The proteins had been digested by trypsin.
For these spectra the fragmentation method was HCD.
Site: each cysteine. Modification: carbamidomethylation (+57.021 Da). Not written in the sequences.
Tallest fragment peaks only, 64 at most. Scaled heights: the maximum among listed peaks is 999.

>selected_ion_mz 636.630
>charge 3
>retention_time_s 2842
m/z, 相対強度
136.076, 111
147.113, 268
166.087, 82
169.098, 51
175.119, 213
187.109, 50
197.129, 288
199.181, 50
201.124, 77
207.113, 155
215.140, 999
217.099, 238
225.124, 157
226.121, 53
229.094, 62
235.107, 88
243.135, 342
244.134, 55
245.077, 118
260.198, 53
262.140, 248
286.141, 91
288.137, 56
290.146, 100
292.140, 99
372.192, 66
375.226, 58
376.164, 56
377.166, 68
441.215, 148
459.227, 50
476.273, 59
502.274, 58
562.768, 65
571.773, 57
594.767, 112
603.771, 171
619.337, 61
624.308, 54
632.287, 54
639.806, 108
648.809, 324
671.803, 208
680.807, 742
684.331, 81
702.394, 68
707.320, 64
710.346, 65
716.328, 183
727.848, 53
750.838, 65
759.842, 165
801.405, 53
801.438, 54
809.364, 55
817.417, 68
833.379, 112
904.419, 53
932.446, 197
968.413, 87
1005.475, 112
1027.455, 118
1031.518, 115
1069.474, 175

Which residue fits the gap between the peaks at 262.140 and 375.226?
The interval measures 113.086 and matches leucine or isoleucine (L/I), residue mass 113.084.

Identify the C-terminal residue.
Lysine, written K.

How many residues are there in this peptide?
Residues: 17.

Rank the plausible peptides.
ELFSAPGHTEESM[Oxidation]TIDK (99%)

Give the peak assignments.
147.11 (y1); 262.14 (y2); 375.23 (y3); 476.27 (y4); 710.35 (y6); 603.77 (y10^2+); 632.29 (y11^2+); 680.81 (y12^2+); 716.33 (y13^2+); 759.84 (y14^2+); 833.38 (y15^2+); 243.14 (b2); 1005.48 (y9-CH4SO); 571.77 (y10-CH4SO^2+); 594.77 (y10-H2O^2+); 648.81 (y12-CH4SO^2+); 671.80 (y12-H2O^2+); 707.32 (y13-H2O^2+); 727.85 (y14-CH4SO^2+); 750.84 (y14-H2O^2+); 225.12 (b2-H2O); 372.19 (b3-H2O); 459.23 (b4-H2O); 684.33 (b7-H2O); 215.14 (a2); 169.10 (internal AP); 207.11 (internal FS-CO); 217.10 (internal FS-H2O); 226.12 (internal APG); 235.11 (internal FS); 292.14 (internal PGH)

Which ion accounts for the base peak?
The identity of the m/z 215.140 peak is a2: the first 2 residues (EL), charge 1+, minus CO.

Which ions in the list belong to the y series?
y1, y2, y3, y4, y6, y10, y11, y12, y13, y14 and y15.